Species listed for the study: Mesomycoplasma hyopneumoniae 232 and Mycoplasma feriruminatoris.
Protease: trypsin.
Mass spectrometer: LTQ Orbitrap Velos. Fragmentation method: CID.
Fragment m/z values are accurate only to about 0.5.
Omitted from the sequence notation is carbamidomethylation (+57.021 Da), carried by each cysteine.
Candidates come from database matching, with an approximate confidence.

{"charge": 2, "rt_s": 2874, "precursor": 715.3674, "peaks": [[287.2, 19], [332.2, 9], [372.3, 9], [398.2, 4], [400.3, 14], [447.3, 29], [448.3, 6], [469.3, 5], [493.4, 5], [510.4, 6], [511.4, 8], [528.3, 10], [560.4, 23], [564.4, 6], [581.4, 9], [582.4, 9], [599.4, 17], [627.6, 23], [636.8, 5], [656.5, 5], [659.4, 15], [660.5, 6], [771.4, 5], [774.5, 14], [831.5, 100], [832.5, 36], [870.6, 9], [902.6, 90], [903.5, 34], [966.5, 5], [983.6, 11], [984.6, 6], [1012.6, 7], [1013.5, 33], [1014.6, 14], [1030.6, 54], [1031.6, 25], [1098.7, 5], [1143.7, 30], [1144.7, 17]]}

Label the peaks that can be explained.
y3 (332.2), y4 (447.3), y5 (560.4), y6 (659.4), y7 (774.5), y8 (831.5), y9 (902.6), y10 (1030.6), y11 (1143.7), b3 (287.2), b4 (400.3), b5 (528.3), b6 (599.4), b7 (656.5), b8 (771.4), b9 (870.6), b10 (983.6), b11 (1098.7), y10-H2O (1012.6), y10-NH3 (1013.5), y12-H2O++ (627.6), b5-H2O (510.4), b5-NH3 (511.4), b6-H2O (581.4), b6-NH3 (582.4), b10-NH3 (966.5), a4 (372.3), y4 13C (448.3), y6 13C (660.5), y8 13C (832.5), y9 13C (903.5), b10 13C (984.6), y10-NH3 13C (1014.6), y10 13C (1031.6), y11 13C (1144.7)

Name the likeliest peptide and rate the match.
TGQIQAGDVIDANK [99%]